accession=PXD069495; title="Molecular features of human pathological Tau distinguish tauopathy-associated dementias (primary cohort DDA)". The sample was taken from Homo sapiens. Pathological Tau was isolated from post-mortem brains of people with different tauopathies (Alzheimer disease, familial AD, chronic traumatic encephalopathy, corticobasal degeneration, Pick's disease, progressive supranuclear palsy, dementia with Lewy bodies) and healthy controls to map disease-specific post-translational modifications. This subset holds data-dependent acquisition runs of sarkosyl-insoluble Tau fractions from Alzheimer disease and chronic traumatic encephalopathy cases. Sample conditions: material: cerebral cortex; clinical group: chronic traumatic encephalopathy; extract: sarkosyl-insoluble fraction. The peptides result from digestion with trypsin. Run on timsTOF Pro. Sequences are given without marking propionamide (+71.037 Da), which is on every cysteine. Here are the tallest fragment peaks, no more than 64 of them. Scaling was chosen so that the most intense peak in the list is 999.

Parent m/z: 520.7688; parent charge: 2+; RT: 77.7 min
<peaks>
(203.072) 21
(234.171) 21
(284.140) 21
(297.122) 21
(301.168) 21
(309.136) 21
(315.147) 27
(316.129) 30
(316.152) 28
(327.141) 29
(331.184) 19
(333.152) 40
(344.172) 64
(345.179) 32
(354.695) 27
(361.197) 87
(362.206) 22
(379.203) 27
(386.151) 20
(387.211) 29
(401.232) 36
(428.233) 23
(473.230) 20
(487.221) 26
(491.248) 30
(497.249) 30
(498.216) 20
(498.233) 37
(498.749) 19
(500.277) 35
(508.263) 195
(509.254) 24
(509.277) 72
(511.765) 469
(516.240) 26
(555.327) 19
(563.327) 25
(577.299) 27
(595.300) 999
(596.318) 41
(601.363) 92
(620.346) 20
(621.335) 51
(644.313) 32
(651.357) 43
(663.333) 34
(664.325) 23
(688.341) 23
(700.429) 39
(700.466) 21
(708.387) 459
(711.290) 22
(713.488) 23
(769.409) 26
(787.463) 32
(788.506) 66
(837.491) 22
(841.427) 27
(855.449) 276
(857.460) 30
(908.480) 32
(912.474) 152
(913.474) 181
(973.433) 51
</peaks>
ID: QGFLSFWR 0.99
Elemental formula: C51H69N13O11; Precursor error: -0.9 ppm; Intensity explained: 64%; Backbone bonds with an ion: 6 of 7; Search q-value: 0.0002; Protein: ADP/ATP translocase 1 (SLC25A4, P12235); Position in protein: 65-72; Species: Homo sapiens; Neutral mass: 1039.523 Da; Cleavage: one end was not made by the enzyme
Assignments:
<peaks>
(203.072) 21 ?
(234.171) 21 ?
(284.140) 21 ?
(297.122) 21 ?
(301.168) 21 ?
(309.136) 21 ?
(315.147) 27 b(3)-H2O+
(316.129) 30 b(3)-NH3+
(316.152) 28 ?
(327.141) 29 ?
(331.184) 19 ?
(333.152) 40 b(3)+
(344.172) 64 y(2)-NH3+
(345.179) 32 ?
(354.695) 27 y(5)++
(361.197) 87 y(2)+
(362.206) 22 ?
(379.203) 27 ?
(386.151) 20 ?
(387.211) 29 ?
(401.232) 36 ?
(428.233) 23 y(6)++
(473.230) 20 ?
(487.221) 26 ?
(491.248) 30 y(3)-NH3+
(497.249) 30 ?
(498.216) 20 ?
(498.233) 37 ?
(498.749) 19 ?
(500.277) 35 ?
(508.263) 195 y(3)+
(509.254) 24 ?
(509.277) 72 ?
(511.765) 469 prec-H2O++
(516.240) 26 b(5)-NH3+
(555.327) 19 ?
(563.327) 25 ?
(577.299) 27 y(4)-H2O+
(595.300) 999 y(4)+
(596.318) 41 ?
(601.363) 92 ?
(620.346) 20 ?
(621.335) 51 ?
(644.313) 32 ?
(651.357) 43 ?
(663.333) 34 ?
(664.325) 23 ?
(688.341) 23 ?
(700.429) 39 ?
(700.466) 21 ?
(708.387) 459 y(5)+
(711.290) 22 ?
(713.488) 23 ?
(769.409) 26 ?
(787.463) 32 ?
(788.506) 66 ?
(837.491) 22 ?
(841.427) 27 ?
(855.449) 276 y(6)+
(857.460) 30 ?
(908.480) 32 ?
(912.474) 152 y(7)+
(913.474) 181 ?
(973.433) 51 ?
</peaks>